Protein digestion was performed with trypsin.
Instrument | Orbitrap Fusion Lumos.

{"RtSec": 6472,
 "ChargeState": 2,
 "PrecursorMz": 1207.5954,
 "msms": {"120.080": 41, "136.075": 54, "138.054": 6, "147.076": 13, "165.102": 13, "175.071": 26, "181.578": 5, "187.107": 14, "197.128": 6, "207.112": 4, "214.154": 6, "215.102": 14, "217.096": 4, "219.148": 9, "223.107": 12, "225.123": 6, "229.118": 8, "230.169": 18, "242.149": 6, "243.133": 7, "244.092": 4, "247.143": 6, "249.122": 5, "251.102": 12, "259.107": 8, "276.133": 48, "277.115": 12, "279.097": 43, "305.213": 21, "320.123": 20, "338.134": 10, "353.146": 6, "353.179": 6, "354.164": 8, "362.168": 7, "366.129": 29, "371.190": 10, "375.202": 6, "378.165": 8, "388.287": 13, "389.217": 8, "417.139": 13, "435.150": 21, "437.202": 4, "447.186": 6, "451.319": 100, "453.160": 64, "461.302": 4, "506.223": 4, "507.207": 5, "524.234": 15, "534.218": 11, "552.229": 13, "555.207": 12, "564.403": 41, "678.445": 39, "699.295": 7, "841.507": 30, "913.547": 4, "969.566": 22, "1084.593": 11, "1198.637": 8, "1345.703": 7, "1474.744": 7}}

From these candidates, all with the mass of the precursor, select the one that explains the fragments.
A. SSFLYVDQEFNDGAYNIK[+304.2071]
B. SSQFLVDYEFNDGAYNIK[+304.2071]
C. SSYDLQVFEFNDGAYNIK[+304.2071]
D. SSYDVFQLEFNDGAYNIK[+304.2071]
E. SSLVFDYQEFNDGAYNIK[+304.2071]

Candidate D. Ion matches (b and y): 10 for A, 10 for B, 12 for C, 14 for D and 10 for E.

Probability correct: 0.99
Fragment ions: imm F (120.080) | imm Y (136.075) | a2 (147.076) | b2 (175.071) | int. DV-CO (187.107) | int. QL-CO (214.154) | int. DV (215.102) | int. VF-CO (219.148) | int. SY-CO (223.107) | int. LE-H2O (225.123) | int. QL (242.149) | int. LE (243.133) | int. DGA (244.092) | int. VF (247.143) | int. SY (251.102) | int. FQ (276.133) | int. YD (279.097) | tag ion (305.213) | b3-H2O (320.123) | b3 (338.134) | int. QLE-H2O (353.179) | int. DVF (362.168) | int. SYD (366.129) | int. QLE (371.190) | int. VFQ (375.202) | int. YDV (378.165) | int. FQL (389.217) | b4-H2O (435.150) | y1 (451.319) | b4 (453.160) | a5 (524.234) | b5-H2O (534.218) | b5 (552.229) | y2 (564.403) | y3 (678.445) | b6 (699.295) | y4 (841.507) | y6 (969.566) | y7 (1084.593) | y8 (1198.637) | y9 (1345.703) | y10 (1474.744)